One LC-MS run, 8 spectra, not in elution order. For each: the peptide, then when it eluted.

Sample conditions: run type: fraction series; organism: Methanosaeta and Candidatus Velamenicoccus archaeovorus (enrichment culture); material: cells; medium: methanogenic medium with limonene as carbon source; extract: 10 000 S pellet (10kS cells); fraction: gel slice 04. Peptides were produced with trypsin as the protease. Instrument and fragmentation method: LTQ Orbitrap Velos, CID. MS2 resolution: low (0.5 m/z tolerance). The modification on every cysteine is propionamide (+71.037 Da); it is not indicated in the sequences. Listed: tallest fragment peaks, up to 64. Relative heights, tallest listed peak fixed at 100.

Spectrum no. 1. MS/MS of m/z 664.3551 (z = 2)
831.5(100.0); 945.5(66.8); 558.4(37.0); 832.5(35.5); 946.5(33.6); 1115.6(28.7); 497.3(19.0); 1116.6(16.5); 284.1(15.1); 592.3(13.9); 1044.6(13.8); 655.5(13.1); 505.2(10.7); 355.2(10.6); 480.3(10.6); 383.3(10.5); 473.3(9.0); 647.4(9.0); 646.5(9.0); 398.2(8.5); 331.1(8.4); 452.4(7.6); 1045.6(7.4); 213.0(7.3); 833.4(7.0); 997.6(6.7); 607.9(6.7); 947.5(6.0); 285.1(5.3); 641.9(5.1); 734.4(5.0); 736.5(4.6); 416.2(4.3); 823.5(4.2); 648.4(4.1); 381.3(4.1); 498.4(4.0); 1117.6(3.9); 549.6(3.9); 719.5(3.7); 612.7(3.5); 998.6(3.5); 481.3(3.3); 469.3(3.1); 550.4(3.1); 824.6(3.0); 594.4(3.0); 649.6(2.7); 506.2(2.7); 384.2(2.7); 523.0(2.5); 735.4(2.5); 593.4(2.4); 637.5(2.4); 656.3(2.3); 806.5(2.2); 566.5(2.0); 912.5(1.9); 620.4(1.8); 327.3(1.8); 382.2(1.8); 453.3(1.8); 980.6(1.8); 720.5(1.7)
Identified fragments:
mz,ion
331.1,y3 +PSK
505.2,y4 +C
592.3,y5 +S
734.4,y7 +AA
831.5,y8 +P
416.2,y8²⁺
945.5,y9 +N
473.3,y9²⁺
1044.6,y10 +V
1115.6,y11 +A
558.4,y11²⁺
607.9,y12²⁺ +V
284.1,b3 +LVA
383.3,b4 +V
497.3,b5 +N
594.4,b6 +P
736.5,b8 +AA
823.5,b9 +S
997.6,b10 +C
480.3,b5-NH3
647.4,b7-H2O
719.5,b8-NH3
806.5,b9-NH3
980.6,b10-NH3
355.2,a4
469.3,a5
655.5,precursor-H2O²⁺
384.2,b4 13C
481.3,b5-NH3 13C
498.4,b5 13C
506.2,y4 13C
593.4,y5 13C
720.5,b8-NH3 13C
735.4,y7 13C
832.5,y8 13C
946.5,y9 13C
998.6,b10 13C
1045.6,y10 13C
1116.6,y11 13C
Sequences that fit:
- LVAVNPAASCPSK	secure
RT (min): 26.7

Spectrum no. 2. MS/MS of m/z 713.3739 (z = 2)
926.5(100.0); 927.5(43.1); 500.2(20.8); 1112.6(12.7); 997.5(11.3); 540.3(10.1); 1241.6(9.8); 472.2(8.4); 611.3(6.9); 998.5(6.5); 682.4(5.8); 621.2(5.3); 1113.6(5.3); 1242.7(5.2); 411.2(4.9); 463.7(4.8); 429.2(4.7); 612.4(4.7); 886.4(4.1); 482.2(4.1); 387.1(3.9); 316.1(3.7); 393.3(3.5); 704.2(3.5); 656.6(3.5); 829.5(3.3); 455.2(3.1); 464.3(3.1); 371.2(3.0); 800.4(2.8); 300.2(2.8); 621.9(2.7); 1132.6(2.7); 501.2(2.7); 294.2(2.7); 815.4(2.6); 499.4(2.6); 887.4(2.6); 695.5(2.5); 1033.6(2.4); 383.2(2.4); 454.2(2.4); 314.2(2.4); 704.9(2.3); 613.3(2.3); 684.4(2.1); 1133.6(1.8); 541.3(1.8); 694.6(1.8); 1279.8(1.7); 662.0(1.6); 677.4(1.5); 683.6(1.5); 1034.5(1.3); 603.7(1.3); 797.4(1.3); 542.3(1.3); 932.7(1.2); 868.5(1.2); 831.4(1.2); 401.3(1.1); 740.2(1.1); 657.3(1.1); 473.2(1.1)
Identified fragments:
mz,ion
294.2,y2 +FK
393.3,y3 +V
540.3,y4 +F
611.3,y5 +A
682.4,y6 +A
829.5,y7 +F
926.5,y8 +P
997.5,y9 +A
499.4,y9²⁺
1112.6,y10 +D
1241.6,y11 +E
314.2,b3 +LAE
429.2,b4 +D
500.2,b5 +A
815.4,b8 +PFA
886.4,b9 +A
1033.6,b10 +F
1132.6,b11 +V
411.2,b4-H2O
482.2,b5-H2O
472.2,a5
501.2,b5 13C
541.3,y4 13C
683.6,y6 13C
887.4,b9 13C
927.5,y8 13C
998.5,y9 13C
1034.5,b10 13C
1113.6,y10 13C
1133.6,b11 13C
1242.7,y11 13C
Sequences that fit:
- LAEDAPFAAFVFK	secure
RT (min): 72.7

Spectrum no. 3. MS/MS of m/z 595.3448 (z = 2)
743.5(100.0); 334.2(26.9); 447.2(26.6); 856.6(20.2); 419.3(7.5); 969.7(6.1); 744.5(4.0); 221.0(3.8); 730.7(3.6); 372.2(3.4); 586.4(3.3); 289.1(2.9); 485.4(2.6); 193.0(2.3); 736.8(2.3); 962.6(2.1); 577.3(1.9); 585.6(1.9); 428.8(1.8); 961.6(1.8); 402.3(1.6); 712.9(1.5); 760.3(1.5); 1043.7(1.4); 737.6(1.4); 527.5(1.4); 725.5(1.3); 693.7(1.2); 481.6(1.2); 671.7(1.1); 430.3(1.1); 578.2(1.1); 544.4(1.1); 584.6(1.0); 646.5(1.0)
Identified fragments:
mz,ion
743.5,y7
372.2,y7²⁺
856.6,y8 +L
969.7,y9 +L
485.4,y9²⁺
221.0,b2 +GY
334.2,b3 +L
447.2,b4 +L
193.0,a2
419.3,a4
586.4,precursor-H2O²⁺
744.5,y7 13C
Sequences that fit:
- GYLLPTDLGIK	secure
RT (min): 59.1

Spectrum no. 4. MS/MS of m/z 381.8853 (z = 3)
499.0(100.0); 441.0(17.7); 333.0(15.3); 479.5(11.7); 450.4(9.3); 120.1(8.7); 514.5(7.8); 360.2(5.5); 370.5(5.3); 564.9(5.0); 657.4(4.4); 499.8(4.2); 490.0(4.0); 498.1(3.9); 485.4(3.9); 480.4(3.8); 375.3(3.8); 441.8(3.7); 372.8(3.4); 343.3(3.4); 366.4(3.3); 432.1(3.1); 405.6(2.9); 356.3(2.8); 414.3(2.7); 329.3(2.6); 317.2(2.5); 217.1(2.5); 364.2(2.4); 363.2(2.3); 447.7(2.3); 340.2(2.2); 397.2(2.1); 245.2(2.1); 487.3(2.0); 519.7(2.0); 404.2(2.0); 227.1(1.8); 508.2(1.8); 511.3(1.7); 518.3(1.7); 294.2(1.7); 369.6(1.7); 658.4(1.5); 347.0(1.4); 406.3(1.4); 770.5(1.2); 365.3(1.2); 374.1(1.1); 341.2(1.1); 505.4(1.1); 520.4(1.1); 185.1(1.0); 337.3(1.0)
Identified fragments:
mz,ion
317.2,y3 +GIK
657.4,y6 +PKD
329.3,y6²⁺
450.4,y8²⁺ +EI
499.0,y9²⁺ +P
333.0,y9³⁺
245.2,b2 +FP
487.3,b4 +EI
120.1,imm. F
658.4,y6 13C
Sequences that fit:
- FPEIPKDGIK	secure
RT (min): 37.1

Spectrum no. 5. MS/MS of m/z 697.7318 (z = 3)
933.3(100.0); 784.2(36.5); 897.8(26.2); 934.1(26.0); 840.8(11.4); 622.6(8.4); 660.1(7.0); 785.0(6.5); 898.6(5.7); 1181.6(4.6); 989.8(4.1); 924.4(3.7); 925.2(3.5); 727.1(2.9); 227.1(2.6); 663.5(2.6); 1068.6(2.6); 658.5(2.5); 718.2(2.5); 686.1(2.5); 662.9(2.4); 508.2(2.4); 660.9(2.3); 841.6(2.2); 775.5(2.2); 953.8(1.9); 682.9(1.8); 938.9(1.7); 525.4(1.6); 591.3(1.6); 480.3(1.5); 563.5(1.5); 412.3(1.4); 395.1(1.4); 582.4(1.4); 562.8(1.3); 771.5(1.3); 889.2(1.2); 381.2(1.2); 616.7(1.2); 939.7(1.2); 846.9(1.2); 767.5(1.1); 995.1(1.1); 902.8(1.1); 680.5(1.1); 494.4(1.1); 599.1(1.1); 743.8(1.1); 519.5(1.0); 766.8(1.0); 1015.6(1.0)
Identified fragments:
mz,ion
658.5,y6
662.9,y12²⁺
727.1,y13²⁺ +Q
784.2,y14²⁺ +N
840.8,y15²⁺ +I
897.8,y16²⁺ +N
933.3,y17²⁺ +A
622.6,y17³⁺
989.8,y18²⁺ +L
660.1,y18³⁺
227.1,b2 +LL
508.2,b5-NH3
Sequences that fit:
- LLANINQSLSHEIVAEVLK	secure
RT (min): 67.2

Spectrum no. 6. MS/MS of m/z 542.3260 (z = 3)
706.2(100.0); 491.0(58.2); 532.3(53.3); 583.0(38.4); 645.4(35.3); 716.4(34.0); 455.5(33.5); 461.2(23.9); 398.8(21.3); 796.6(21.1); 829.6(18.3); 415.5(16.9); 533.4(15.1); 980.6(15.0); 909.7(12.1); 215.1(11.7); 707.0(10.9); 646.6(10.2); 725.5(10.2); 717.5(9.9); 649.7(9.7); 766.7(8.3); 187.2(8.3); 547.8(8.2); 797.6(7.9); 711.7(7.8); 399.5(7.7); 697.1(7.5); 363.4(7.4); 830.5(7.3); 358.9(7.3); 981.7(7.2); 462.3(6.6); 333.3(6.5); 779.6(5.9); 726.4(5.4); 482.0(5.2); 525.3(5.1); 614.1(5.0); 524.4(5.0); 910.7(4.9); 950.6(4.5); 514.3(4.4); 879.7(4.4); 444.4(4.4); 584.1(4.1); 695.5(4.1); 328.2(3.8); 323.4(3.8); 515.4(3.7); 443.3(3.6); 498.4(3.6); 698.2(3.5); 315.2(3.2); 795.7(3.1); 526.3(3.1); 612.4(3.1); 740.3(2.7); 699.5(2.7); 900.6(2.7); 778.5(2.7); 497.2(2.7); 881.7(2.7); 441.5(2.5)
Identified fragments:
mz,ion
333.3,y3 +EGK
461.2,y4 +Q
532.3,y5 +A
645.4,y6 +L
716.4,y7 +A
829.6,y8 +I
415.5,y8²⁺
900.6,y9 +A
614.1,y12²⁺ +VNL
649.7,y13²⁺ +A
706.2,y14²⁺ +L
215.1,b2 +TL
328.2,b3 +L
498.4,b5 +AV
612.4,b6 +N
725.5,b7 +L
796.6,b8 +A
398.8,b8²⁺
909.7,b9 +I
455.5,b9²⁺
980.6,b10 +A
491.0,b10²⁺
547.8,b11²⁺ +L
583.0,b12²⁺ +A
315.2,y3-H2O
443.3,y4-H2O
514.3,y5-H2O
778.5,b8-H2O
187.2,a2 or y2-NH3
462.3,y4 13C
533.4,y5 13C
646.6,y6 13C
717.5,y7 13C
726.4,b7 13C
797.6,b8 13C
830.5,y8 13C
910.7,b9 13C
981.7,b10 13C
Sequences that fit:
- TLLAVNLAIALAQEGK	secure
RT (min): 74.7

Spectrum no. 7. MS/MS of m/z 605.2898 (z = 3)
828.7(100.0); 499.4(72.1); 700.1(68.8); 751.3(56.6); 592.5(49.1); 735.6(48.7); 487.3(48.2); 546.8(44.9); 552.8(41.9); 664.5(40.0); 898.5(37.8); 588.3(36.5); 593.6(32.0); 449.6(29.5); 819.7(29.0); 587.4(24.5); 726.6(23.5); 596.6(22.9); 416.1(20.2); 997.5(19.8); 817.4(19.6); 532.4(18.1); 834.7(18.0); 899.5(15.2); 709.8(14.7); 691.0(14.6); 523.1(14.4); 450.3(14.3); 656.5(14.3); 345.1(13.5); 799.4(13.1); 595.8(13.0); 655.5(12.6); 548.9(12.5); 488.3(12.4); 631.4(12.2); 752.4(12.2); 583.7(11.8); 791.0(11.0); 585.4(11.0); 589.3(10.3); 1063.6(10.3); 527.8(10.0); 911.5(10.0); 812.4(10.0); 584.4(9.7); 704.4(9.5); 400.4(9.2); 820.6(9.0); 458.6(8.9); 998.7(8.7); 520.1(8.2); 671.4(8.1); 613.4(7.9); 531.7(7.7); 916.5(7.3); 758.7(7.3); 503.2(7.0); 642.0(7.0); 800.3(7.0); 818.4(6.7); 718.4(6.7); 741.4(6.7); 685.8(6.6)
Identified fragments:
mz,ion
487.3,y4
588.3,y5 +T
751.3,y6 +Y
898.5,y7 +M(ox)
997.5,y8 +V
499.4,y8²⁺
548.9,y9²⁺ +V
592.5,y10²⁺ +S
656.5,y11²⁺ +Q
700.1,y12²⁺ +S
735.6,y13²⁺ +A
828.7,y14²⁺ +W
345.1,b3 +SAW
416.1,b4 +A
503.2,b5 +S
631.4,b6 +Q
718.4,b7 +S
817.4,b8 +V
916.5,b9 +V
1063.6,b10 +M(ox)
532.4,b10²⁺
664.5,b12²⁺ +YT
741.4,b14²⁺ +PG
834.7,b15²⁺ +W
613.4,b6-H2O
799.4,b8-H2O
400.4,b8-H2O²⁺
655.5,b12-H2O²⁺
488.3,y4 13C
589.3,y5 13C
752.4,y6 13C
800.3,b8-H2O 13C
818.4,b8 13C
899.5,y7 13C
998.7,y8 13C
Sequences that fit:
- SAWASQSVVM(ox)YTPGWK	secure
RT (min): 52.7

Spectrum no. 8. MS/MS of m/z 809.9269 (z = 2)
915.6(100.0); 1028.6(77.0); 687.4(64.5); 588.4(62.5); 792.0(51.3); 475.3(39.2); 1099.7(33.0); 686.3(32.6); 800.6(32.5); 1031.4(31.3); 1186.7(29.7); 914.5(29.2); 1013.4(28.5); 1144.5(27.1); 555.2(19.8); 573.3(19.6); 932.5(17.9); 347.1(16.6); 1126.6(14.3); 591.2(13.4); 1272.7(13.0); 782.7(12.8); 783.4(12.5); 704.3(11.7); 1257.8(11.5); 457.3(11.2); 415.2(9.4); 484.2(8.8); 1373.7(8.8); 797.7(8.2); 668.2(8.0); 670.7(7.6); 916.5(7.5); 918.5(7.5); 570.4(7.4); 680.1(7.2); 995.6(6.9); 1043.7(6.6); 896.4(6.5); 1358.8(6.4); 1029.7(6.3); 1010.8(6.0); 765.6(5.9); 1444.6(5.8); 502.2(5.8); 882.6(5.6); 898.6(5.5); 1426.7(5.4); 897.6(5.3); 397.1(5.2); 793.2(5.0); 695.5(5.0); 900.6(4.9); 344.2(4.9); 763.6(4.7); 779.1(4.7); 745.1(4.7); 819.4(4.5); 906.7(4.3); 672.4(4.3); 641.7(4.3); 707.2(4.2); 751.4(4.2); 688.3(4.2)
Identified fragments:
mz,ion
347.1,y3 +TAR
475.3,y4 +Q
588.4,y5 +I
687.4,y6 +V
800.6,y7 +I
915.6,y8 +D
1028.6,y9 +I
1099.7,y10 +A
1186.7,y11 +S
1257.8,y12 +A
1358.8,y13 +T
680.1,y13²⁺
591.2,b6
704.3,b7 +I
819.4,b8 +D
932.5,b9 +I
1031.4,b10 +V
1144.5,b11 +I
1272.7,b12 +Q
1373.7,b13 +T
457.3,y4-H2O
570.4,y5-H2O
898.6,y8-NH3
1010.8,y9-H2O
344.2,b3-H2O
415.2,b4-H2O
502.2,b5-H2O
573.3,b6-H2O
686.3,b7-H2O
914.5,b9-H2O
1013.4,b10-H2O
1126.6,b11-H2O
1426.7,b14-H2O
688.3,y6 13C
916.5,y8 13C
1029.7,y9 13C
Sequences that fit:
- EMTASAIDIVIQTAR	secure
RT (min): 65.1